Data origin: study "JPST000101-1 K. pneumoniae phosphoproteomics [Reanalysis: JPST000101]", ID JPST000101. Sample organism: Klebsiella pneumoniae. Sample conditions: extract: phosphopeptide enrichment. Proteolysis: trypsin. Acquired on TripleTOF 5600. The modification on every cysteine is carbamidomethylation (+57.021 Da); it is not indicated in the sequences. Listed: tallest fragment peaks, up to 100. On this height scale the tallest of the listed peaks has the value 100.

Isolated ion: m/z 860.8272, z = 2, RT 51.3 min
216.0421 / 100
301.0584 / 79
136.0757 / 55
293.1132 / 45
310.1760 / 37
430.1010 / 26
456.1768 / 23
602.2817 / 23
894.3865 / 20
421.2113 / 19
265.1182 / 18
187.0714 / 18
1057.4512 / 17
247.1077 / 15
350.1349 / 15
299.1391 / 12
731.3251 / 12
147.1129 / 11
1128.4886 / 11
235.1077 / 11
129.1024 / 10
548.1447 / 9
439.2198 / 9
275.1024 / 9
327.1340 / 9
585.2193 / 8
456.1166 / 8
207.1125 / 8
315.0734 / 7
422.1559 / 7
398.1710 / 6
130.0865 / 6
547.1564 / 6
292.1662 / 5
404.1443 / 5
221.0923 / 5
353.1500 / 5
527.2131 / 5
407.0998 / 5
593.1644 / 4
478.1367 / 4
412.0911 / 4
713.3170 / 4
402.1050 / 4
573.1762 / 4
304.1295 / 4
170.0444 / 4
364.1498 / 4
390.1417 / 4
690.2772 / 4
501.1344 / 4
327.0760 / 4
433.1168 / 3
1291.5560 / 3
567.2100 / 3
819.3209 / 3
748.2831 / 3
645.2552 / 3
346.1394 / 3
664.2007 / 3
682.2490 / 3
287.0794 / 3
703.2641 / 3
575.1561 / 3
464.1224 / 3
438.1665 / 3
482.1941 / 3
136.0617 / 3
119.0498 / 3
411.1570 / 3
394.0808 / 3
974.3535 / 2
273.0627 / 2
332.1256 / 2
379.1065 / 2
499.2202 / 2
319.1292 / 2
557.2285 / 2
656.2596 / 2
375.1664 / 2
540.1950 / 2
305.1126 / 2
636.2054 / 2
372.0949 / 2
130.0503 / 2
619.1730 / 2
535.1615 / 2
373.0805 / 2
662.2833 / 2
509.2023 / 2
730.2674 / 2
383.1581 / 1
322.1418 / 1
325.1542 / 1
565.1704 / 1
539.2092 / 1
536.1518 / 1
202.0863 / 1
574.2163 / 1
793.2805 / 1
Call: YGEY[+79.9663]AYYEYEYK
ID confidence: low
Other possibilities: Y[+79.9663]GEYAYYEYEYK - low
Fragment matches, assuming the first:
- 216.0421: immonium Y(ph)
- 136.0757: immonium Y
- 310.1760: y2+
- 430.1010: GEY[+79.9663] internal
- 456.1768: YYE internal
- 602.2817: y4+
- 894.3865: y6+
- 421.2113: y3-H2O+
- 1057.4512: y7+
- 350.1349: b3+
- 731.3251: y5+
- 147.1129: y1+
- 1128.4886: y8+
- 129.1024: y1-H2O+
- 439.2198: y3+
- 585.2193: YEYE internal
- 422.1559: EYE internal
- 398.1710: AYY internal
- 130.0865: y1-NH3+
- 292.1662: y2-H2O+
- 404.1443: EYE-H2O internal
- 221.0923: b2+
- 527.2131: AYYE internal
- 593.1644: b4+
- 478.1367: Y[+79.9663]AY internal
- 412.0911: GEY[+79.9663]-H2O internal
- 713.3170: y5-H2O+
- 501.1344: GEY[+79.9663]A internal
- 664.2007: b5+
- 575.1561: b4-H2O+
- 438.1665: YYE-H2O internal
- 332.1256: b3-H2O+
- 636.2054: a5+
- 322.1418: a3+
- 565.1704: a4+